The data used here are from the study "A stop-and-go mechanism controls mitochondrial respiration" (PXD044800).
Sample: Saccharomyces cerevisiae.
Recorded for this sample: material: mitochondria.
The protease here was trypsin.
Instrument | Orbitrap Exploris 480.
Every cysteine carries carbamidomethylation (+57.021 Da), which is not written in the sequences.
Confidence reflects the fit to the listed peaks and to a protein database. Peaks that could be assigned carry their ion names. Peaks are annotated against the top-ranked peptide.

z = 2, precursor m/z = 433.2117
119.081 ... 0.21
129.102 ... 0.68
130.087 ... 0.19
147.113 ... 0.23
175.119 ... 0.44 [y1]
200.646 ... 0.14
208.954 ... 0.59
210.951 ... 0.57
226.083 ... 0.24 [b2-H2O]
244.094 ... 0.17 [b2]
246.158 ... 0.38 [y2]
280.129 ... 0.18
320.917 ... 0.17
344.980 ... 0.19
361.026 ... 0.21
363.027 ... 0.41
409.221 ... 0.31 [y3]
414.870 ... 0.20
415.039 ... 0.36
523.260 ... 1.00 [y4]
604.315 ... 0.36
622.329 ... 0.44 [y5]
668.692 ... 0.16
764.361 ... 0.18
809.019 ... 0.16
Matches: {"ENVNYAR": "99%"}
Chemical formula: C36H56N12O13
Precursor mass error: -0.2 ppm
Bonds covered: 5 of 6
Observed mass: 864.409 Da